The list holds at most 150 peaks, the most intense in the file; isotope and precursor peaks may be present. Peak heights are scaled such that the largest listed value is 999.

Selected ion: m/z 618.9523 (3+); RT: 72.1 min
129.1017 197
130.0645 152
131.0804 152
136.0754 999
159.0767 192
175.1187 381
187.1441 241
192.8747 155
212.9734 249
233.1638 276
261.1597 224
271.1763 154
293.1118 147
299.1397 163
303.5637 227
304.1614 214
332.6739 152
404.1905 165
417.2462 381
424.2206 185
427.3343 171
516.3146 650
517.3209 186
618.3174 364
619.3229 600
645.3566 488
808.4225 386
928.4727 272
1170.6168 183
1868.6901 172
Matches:
1. FLYYSDEEYEVIER (confident)
Modified residues: none | Theoretical neutral mass: 1853.8360 Da | Precursor error: -0.5 ppm | From protein: Low-density lipoprotein receptor-related protein 2 (LRP2, F1N6H1) | Position in protein: 1969-1982 | Taxon: Bos taurus | Precursor neutral mass: 1853.835 Da | Residues the ladder does not order: F1-L2, Y4-E8
Assigned peaks: Imm-Y at 136.0754; y4 at 516.3146; y5 at 645.3566; y6 at 808.4225; y1 at 175.1187; y3 at 417.2462; a2 at 233.1638; b2 at 261.1597; y2 at 304.1614; y4 isotope at 517.3209; b3 at 424.2206; int(EY) at 293.1118

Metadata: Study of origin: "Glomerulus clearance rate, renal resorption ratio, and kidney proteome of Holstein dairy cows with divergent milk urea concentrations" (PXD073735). organism=Bos taurus. Experimental condition: strain: German Holstein; material: kidney cortex and medulla; medium: total mixed ration, 15% crude protein. Enzymatic digestion was performed using trypsin. Mass spectrometer used: Q Exactive HF.